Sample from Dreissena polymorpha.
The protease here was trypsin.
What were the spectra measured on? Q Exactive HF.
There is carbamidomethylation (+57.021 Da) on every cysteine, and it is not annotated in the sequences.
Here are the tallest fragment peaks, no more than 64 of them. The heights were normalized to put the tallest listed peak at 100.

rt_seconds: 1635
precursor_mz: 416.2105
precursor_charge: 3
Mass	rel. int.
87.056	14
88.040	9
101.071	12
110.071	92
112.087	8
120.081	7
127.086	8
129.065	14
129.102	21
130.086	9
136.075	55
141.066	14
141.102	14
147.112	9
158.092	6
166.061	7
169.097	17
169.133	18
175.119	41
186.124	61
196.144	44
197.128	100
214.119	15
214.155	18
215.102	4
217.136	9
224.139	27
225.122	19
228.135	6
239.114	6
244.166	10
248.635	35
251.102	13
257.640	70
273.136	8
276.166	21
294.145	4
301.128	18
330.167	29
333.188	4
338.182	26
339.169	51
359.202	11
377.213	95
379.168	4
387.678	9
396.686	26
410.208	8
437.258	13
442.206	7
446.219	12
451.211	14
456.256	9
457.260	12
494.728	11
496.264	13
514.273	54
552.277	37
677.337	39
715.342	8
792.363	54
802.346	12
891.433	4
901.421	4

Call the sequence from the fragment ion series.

The uncharged mass of the precursor at m/z 416.2105 (3+) is 1245.610 Da.

With water plus a proton (19.018) as the starting point, the y ladder from the C-terminus reads:
y1 175.119: +156.101 = R
y2 276.166: +101.047 = T
y3 377.213: +101.047 = T
y4 514.273: +137.060 = H
y5 677.337: +163.064 = Y
y6 792.363: +115.026 = D
y7 891.433: +99.070 = V
Subtract the last y ion from the whole peptide (MH+): 355.18 = an open gap

Combined: <gap 355.18>VDYHTTR. These steps give only the mass of each gap.

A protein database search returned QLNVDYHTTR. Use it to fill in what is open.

Gap 355.18 -> QLN (355.186)
The peptide's calculated mass is 1245.610 Da.

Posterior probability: 99%
Assignments: 87.056 [Imm-N]; 88.040 [Imm-D]; 101.071 [a1]; 110.071 [Imm-H]; 112.087 [Imm-R-NH3]; 136.075 [Imm-Y]; 158.092 [y1-NH3]; 175.119 [y1]; 186.124 [internal-NV-CO]; 214.119 [internal-NV]; 214.155 [a2]; 215.102 [internal-VD]; 224.139 [b2-H2O]; 225.122 [b2-NH3]; 228.135 [internal-LN]; 239.114 [internal-HT]; 248.635 [y4-H2O++]; 257.640 [y4++]; 273.136 [internal-YH-CO]; 276.166 [y2]; 301.128 [internal-YH]; 330.167 [y5-H2O++]; 338.182 [b3-H2O]; 339.169 [y5++]; 359.202 [y3-H2O]; 377.213 [y3]; 387.678 [y6-H2O++]; 396.686 [y6++]; 410.208 [precursor-H2O+++]; 446.219 [y7++]; 494.728 [y8-NH3++]; 496.264 [y4-H2O]; 514.273 [y4]; 552.277 [b5-H2O]; 677.337 [y5]; 715.342 [b6-H2O]; 792.363 [y6]; 891.433 [y7]